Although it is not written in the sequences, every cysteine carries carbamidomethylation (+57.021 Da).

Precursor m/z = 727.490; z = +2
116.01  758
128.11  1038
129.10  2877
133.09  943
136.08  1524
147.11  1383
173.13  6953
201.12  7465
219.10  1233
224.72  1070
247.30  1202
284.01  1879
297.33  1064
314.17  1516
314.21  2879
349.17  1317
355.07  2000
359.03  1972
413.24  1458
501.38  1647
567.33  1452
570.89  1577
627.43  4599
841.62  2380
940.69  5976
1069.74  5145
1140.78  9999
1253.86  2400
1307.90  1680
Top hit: SLIAEVLVKILKK
Confidence: 0.99
Runners-up: none
Formula: C69H128N16O17 | Explained intensity: 75% | Source protein: Secretoglobin family 1D member 2 (SCGB1D2, O95969) | Species: Homo sapiens | Precursor neutral mass: 1452.965 Da
Fragment matches: 129.10 is y1-H2O+ | 147.11 is y1+ | 173.13 is a2+ | 201.12 is b2+ | 314.17 is IAE internal | 314.21 is b3+ | 413.24 is IAEV internal | 501.38 is y4+ | 570.89 is y10++ | 627.43 is y11++ | 841.62 is y7+ | 940.69 is y8+ | 1069.74 is y9+ | 1140.78 is y10+ | 1253.86 is y11+

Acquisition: Organism: Homo sapiens. The proteins were cleaved with trypsin. Tandem mass spectra were obtained by HCD.